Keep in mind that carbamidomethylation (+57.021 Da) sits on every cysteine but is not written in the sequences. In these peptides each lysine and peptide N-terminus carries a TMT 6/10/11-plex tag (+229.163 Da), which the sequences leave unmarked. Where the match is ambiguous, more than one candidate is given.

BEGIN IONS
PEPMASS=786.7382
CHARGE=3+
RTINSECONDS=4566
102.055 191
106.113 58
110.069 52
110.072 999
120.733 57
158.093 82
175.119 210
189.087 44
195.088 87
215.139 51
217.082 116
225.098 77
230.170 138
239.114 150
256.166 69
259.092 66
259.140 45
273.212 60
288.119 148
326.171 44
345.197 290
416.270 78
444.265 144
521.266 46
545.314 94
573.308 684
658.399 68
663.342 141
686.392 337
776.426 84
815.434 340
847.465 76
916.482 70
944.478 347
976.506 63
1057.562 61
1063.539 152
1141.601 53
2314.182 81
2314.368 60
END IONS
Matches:
  DVEIEELTHSEAIAATGSTR (99%)
Mods: only the fixed ones; Molecular formula: C96[13C]4H165N26[15N]O38; Theoretical neutral mass: 2357.1913 Da; Precursor mass error: +0.6 ppm; Share of listed intensity explained: 91%; Bonds covered: 14 of 19; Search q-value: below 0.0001; Organism: Drosophila melanogaster; Stretches of unproven order: T8-H9, T16-T19
Fragment ions:
  102.055 immonium E
  110.072 immonium H
  158.093 y1-NH3
  175.119 y1
  189.087 ST internal
  215.139 LT internal
  217.082 SE internal
  225.098 HS internal
  230.170 intact tag
  239.114 TH internal
  256.166 AIA internal
  259.092 EE internal
  259.140 y2-NH3
  288.119 SEA internal
  345.197 b1
  416.270 a2
  444.265 b2
  521.266 y5
  545.314 a3
  573.308 b3
  658.399 a4
  663.342 y7
  686.392 b4
  776.426 y8
  815.434 b5
  847.465 y9
  916.482 a6
  944.478 b6
  976.506 y10
  1057.562 b7
  1063.539 y11

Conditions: This one is from Drosophila melanogaster. The sample: material: whole embryos; time: 3-5 h after egg laying (post-MZT); extract: iPOND streptavidin pull-down of EdU-labelled nascent chromatin; multiplexed conditions: EdU pulse and thymidine chase replicates. Cleaved with trypsin. The peptide ions were fragmented by HCD.